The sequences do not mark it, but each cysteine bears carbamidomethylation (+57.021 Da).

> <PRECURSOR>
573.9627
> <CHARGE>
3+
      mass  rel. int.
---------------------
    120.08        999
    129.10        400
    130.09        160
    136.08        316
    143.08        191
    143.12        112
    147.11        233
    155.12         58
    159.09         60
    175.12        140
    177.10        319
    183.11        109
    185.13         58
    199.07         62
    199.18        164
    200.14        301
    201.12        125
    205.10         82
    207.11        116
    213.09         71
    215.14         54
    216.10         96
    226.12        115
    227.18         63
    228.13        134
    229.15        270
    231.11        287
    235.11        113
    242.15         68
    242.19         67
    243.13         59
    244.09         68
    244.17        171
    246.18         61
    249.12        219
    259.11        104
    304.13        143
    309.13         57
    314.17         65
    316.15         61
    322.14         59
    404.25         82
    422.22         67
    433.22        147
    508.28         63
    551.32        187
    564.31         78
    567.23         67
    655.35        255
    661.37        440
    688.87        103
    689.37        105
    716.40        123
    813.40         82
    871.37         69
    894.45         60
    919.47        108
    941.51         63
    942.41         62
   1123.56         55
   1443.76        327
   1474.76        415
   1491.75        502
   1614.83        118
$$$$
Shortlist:
1. EFGGGHIKDEVFGTVK: 0.90
Modified residues: none
Formula: C78H118N20O24
Calculated mass: 1718.8628 Da
Share of listed intensity explained: 32%
Source protein: Twinfilin-1 (Twf1, Q91YR1)
Species: Mus musculus
Fragment annotation: 120.08 -> imm. F; 129.10 -> y1-H2O; 130.09 -> y1-NH3; 147.11 -> y1; 229.15 -> y2-NH3; 246.18 -> y2; 249.12 -> a2; 259.11 -> b2-H2O; 309.13 -> internal GGGH; 404.25 -> y4; 551.32 -> y5; 567.23 -> b6-H2O; 894.45 -> y8; 1443.76 -> y14

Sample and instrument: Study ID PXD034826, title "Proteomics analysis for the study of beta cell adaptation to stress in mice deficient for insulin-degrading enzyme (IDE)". The material is from Mus musculus. Sample details: strain: NOD; material: pancreatic islets. Proteolysis was carried out with trypsin. Spectra were acquired on timsTOF. Fragments with a clear isotope pattern were recalculated as singly charged ions.